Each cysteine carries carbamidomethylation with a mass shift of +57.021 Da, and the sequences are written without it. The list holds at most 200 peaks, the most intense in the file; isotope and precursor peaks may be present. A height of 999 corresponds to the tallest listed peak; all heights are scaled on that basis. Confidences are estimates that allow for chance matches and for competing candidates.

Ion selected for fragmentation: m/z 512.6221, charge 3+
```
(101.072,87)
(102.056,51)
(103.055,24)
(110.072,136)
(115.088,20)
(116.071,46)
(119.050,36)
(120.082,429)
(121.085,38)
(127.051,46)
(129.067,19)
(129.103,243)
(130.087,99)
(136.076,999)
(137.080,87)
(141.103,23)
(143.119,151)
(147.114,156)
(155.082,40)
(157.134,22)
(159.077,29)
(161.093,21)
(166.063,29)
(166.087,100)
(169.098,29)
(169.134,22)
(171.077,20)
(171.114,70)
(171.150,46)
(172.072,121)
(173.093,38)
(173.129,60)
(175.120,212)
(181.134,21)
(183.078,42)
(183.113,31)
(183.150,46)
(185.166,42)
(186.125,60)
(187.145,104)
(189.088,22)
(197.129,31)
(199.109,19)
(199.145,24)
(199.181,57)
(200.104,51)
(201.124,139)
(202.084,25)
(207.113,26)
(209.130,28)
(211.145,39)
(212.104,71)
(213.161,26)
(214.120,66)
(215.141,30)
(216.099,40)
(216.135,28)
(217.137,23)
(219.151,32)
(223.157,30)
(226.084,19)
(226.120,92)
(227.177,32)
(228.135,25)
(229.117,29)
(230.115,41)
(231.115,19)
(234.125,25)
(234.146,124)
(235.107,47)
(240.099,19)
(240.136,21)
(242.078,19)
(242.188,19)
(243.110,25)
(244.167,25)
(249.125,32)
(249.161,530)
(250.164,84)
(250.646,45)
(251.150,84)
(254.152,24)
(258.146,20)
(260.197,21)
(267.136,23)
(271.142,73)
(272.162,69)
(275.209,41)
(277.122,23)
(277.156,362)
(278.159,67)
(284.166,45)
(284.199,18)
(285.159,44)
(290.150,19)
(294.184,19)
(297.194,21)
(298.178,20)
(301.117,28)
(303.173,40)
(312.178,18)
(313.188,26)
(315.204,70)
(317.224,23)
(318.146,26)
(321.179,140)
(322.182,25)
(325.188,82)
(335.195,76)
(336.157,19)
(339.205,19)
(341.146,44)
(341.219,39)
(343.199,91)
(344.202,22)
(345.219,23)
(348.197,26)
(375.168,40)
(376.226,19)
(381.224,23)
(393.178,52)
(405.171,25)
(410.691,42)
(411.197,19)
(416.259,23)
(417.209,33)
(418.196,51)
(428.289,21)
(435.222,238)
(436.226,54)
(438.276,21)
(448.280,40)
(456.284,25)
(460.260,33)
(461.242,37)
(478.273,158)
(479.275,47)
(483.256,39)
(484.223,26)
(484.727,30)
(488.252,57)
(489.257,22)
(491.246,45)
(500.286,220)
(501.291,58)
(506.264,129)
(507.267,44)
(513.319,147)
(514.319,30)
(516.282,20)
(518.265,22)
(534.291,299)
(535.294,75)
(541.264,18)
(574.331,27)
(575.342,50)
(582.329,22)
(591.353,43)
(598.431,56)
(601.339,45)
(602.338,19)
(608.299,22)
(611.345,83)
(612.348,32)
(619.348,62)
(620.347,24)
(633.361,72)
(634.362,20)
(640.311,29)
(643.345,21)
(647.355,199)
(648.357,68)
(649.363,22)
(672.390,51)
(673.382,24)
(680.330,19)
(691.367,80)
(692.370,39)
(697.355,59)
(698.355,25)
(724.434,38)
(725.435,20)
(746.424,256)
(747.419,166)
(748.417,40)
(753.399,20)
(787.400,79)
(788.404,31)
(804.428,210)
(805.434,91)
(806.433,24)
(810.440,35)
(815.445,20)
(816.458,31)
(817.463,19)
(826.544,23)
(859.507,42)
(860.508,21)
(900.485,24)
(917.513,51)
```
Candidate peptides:
1. IYATGIIGNVVNSSK	0.99
Chemical formula: C68H114N18O22
Theoretical neutral mass: 1534.8355 Da
Precursor error: +5.8 ppm
Explained intensity: 43%
Bond coverage: 11 of 14
Source protein: Sam51p (SAM51, A0A1D8PN01)
Position in protein: 428-442
Species: Candida albicans
Precursor neutral mass: 1534.844 Da
Stretches of unproven order: I1-Y2, T4-G5, G8-N9
Assigned peaks: {"147.114": "y1", "234.146": "y2", "321.179": "y3", "161.093": "y3++", "435.222": "y4", "534.291": "y5", "633.361": "y6", "804.428": "y8", "917.513": "y9", "277.156": "b2", "348.197": "b3", "506.264": "b5", "619.348": "b6", "129.103": "y1-H2O", "130.087": "y1-NH3", "216.135": "y2-H2O", "417.209": "y4-H2O", "418.196": "y4-NH3", "516.282": "y5-H2O", "787.400": "y8-NH3", "900.485": "y9-NH3", "488.252": "b5-H2O", "601.339": "b6-H2O", "249.161": "a2", "591.353": "a6", "212.104": "int(ATG-H2O)", "230.115": "int(ATG)", "254.152": "int(TGI-H2O)", "271.142": "int(GNV)", "272.162": "int(TGI)", "284.199": "int(GII)", "285.159": "int(IGN)", "313.188": "int(NVV)", "318.146": "int(YAT-H2O)", "336.157": "int(YAT)", "341.219": "int(GIIG)", "343.199": "int(ATGI)", "393.178": "int(YATG)", "136.076": "imm. Y", "137.080": "imm. Y M+1", "250.164": "a2 M+1", "278.159": "b2 M+1", "322.182": "y3 M+1", "344.202": "int(ATGI) M+1", "436.226": "y4 M+1", "489.257": "b5-H2O M+1", "507.267": "b5 M+1", "535.294": "y5 M+1", "602.338": "b6-H2O M+1", "634.362": "y6 M+1", "788.404": "y8-NH3 M+1", "805.434": "y8 M+1", "806.433": "y8 M+2"}
Probable second peptide in the scan: YLVFPIDR, 2+, precursor 511.79. Ions: y1 175.120, y2 290.150, b3 376.226, y4 500.286, b5 620.347, y5 647.355, y6 746.424, y7 859.507

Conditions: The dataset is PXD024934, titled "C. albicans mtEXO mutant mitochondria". Organism(s): Candida albicans. Digestion was done with trypsin. The mass spectrometer used was LTQ Orbitrap Elite, with HCD as the fragmentation method.